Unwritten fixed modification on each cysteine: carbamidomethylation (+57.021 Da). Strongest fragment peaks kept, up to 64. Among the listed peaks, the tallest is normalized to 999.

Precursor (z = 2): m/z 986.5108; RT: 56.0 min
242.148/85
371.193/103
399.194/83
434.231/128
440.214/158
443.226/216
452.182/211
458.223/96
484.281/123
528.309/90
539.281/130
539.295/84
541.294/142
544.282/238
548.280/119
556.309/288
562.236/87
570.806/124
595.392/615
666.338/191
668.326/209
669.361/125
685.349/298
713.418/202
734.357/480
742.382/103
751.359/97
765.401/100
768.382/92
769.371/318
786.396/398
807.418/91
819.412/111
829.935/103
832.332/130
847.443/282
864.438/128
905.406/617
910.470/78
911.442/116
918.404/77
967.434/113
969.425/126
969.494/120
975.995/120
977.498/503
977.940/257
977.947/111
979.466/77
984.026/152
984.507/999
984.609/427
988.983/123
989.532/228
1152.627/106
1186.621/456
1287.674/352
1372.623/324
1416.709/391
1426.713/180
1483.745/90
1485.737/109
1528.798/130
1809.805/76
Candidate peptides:
- LNTNLETPEIIWNSATR (prob. 99%)
Molecular formula: C86H138N24O29
Precursor error: +0.5 ppm
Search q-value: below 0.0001
Measured neutral mass: 1971.007 Da
Fragment annotation: 434.231 y4, 443.226 b4, 458.223 TNLE internal, 539.281 b5-NH3, 548.280 y5, 556.309 b5, 668.326 b6-NH3, 685.349 b6, 734.357 y6, 765.401 y13²⁺, 768.382 b7-H2O, 769.371 b7-NH3, 786.396 b7, 847.443 y7, 864.438 y15-NH3²⁺, 977.498 p-H2O²⁺, 1186.621 y10, 1287.674 y11, 1416.709 y12

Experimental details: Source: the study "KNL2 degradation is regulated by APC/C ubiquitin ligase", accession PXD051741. The biological source of the sample is Arabidopsis thaliana. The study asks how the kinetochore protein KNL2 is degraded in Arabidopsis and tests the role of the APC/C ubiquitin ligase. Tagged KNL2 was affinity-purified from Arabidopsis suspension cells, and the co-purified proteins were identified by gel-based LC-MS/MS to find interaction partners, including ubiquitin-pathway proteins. The sample: extract: IgG bead affinity purification, in-gel tryptic digest. Enzyme: trypsin. Acquisition was done on maXis.